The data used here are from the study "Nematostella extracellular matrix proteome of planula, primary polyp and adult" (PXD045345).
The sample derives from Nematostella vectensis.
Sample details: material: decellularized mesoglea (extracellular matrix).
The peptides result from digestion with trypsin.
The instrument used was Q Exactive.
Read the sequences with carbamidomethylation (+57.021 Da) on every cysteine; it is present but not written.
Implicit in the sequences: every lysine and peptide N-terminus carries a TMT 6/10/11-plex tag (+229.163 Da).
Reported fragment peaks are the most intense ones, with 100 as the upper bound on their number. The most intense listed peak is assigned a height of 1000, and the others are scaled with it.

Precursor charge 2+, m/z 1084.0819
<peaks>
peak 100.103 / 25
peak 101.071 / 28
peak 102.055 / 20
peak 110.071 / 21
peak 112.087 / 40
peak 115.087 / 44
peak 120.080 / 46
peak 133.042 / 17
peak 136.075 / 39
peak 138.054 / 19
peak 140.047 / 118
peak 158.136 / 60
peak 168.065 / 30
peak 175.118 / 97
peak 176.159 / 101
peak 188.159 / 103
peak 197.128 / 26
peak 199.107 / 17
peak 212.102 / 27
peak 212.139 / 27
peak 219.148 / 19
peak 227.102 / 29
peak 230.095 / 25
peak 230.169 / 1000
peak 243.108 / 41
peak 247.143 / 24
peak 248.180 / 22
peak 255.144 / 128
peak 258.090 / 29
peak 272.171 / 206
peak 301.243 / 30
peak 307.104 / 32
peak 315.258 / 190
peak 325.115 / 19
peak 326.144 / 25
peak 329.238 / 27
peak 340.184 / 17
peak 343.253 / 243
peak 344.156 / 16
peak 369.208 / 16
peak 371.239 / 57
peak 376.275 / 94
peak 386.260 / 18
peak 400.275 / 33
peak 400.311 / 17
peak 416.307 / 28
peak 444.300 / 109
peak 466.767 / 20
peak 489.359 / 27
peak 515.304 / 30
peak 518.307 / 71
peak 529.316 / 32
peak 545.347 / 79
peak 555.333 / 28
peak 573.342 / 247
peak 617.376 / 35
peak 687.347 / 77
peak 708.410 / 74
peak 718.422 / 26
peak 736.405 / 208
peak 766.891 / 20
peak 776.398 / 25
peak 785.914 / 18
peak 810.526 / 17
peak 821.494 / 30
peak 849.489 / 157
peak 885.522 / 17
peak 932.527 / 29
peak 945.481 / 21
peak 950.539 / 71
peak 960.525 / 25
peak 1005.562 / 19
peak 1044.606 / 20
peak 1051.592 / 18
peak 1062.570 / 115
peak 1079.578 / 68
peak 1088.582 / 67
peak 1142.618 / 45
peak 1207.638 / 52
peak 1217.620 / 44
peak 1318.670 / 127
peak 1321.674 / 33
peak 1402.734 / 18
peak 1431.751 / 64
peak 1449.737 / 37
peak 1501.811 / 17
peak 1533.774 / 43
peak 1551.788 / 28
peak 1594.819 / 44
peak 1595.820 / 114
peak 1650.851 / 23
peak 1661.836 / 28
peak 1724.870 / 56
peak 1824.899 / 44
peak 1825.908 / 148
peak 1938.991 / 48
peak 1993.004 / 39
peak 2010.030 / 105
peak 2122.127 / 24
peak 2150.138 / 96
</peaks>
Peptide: LTEYITEQNQTVFVPR - 0.99
Modified residues: only the fixed ones; Molecular formula: C95[13C]4H156N23[15N]O30; Cleavages seen: 15 of 15; Source protein: Ras modification protein ERF4 (NEMVEDRAFT_v1g4557, A7SVB8); Residues: 85-100; Protein's organism: Nematostella vectensis; Observed mass: 2166.149 Da; Order taken from the database: none
Peak annotations:
imm Q 101.07
imm E 102.06
imm R-NH3 112.09
imm F 120.08
imm Y 136.08
y1 175.12
internal VP 197.13
internal VF-CO 219.15
cleaved tag 230.17
internal QN 243.11
internal VF 247.14
y2-NH3 255.14
y2 272.17
a1 315.26
internal NQT-H2O 326.14
b1 343.25
internal NQT 344.16
y3 371.24
a2 416.31
b2 444.30
y4 518.31
a3 545.35
b3-H2O 555.33
b3 573.34
y5 617.38
a4 708.41
y6 718.42
b4 736.41
a5 821.49
b5 849.49
b6-H2O 932.53
b6 950.54
y8 960.53
b7 1079.58
y9 1088.58
b8 1207.64
y10 1217.62
y11 1318.67
b9 1321.67
y12 1431.75
b10 1449.74
y13 1594.82
y15 1824.90